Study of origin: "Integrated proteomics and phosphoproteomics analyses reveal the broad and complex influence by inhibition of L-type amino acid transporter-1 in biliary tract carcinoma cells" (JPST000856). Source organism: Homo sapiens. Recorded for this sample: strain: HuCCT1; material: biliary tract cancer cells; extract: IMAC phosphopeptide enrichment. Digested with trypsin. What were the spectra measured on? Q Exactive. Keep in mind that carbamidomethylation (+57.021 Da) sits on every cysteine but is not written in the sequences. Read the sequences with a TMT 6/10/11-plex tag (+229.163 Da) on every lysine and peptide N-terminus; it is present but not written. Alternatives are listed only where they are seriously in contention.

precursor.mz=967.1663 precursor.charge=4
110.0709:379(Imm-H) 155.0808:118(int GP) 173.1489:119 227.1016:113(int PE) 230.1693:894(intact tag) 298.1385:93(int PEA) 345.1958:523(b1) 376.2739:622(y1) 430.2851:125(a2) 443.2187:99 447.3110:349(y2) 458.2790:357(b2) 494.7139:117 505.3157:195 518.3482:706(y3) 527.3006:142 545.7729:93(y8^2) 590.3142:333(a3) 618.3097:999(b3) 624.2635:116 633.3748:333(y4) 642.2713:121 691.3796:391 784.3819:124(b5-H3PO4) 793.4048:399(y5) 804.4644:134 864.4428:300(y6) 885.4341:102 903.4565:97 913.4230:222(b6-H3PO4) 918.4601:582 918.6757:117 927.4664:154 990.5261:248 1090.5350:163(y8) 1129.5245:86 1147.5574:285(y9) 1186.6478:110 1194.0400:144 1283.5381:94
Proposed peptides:
1. DLCPS(ph)EGES(ph)DAEAESKEEHGPEACDAAK: tentative, 45%
2. DLCPS(ph)EGESDAEAES(ph)KEEHGPEACDAAK: tentative, 40%
3. DLCPSEGES(ph)DAEAES(ph)KEEHGPEACDAAK: speculative, 5%
From protein: T-box transcription factor TBX3 (TBX3, O15119); Position in protein: 367-394; Species: Homo sapiens